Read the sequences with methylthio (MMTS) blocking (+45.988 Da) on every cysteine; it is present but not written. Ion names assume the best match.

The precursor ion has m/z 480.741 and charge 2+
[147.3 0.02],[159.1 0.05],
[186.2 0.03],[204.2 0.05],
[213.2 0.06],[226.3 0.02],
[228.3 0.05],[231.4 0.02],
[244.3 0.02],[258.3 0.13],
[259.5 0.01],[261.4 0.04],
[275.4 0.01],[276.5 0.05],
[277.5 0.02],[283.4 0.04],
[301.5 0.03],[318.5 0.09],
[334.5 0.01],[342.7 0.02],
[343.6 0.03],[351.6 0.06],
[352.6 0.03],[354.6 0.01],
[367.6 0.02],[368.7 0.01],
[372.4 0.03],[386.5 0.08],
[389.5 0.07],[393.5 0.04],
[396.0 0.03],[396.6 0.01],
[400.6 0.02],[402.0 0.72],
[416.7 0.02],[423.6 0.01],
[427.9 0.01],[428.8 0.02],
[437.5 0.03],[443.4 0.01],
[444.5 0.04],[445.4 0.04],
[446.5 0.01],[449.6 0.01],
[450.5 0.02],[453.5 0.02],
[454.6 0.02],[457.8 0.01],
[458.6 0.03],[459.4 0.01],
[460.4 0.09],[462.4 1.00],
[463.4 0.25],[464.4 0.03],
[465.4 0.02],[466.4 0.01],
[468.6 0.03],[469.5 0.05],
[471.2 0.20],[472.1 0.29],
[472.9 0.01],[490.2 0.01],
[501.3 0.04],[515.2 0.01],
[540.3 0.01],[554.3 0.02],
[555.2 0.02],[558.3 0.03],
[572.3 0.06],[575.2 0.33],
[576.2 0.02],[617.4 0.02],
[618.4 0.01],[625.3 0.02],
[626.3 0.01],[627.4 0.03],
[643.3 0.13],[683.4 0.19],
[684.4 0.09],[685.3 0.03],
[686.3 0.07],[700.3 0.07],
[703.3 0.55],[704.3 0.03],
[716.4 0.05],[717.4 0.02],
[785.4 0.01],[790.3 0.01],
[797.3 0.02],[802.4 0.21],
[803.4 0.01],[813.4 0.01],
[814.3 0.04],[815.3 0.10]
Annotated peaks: 460.4 [y5], 575.2 [y6 +D], 703.3 [y7 +Q], 802.4 [y8 +V], 402.0 [y8^2], 159.1 [b2 +SA], 258.3 [b3 +V], 501.3 [b5 +QD], 572.3 [b6 +A], 643.3 [b7 +A], 700.3 [b8 +G], 814.3 [b9 +N], 558.3 [y6-NH3], 686.3 [y7-NH3], 554.3 [b6-H2O], 625.3 [b7-H2O], 683.4 [b8-NH3], 797.3 [b9-NH3], 472.1 [precursor-H2O^2], 576.2 [y6 13C], 684.4 [b8-NH3 13C], 704.3 [y7 13C], 803.4 [y8 13C]
First choice: SAVQDAAGNK, probability 99%
PTMs: none | Formula: C38H65N13O16 | Share of listed intensity explained: 49% | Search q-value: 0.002 | From protein: Cuticle protein (BEMITA_LOCUS7661, A0A9P0ACN5) | Position in protein: 101-110 | Organism: Bemisia tabaci | Observed mass: 959.467 Da | Peptide ends: one end was not made by the enzyme | Residues whose order the peaks leave open: S1-A2

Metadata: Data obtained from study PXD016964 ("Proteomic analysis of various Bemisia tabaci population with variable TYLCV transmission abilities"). Organism of origin: Bemisia tabaci. Conditions of this sample: material: whole adult insects; medium: cotton seedlings. Digestion protease: trypsin. The mass spectrometer used for acquisition was LTQ Orbitrap Velos. Expect fragment mass errors of up to 0.5 m/z.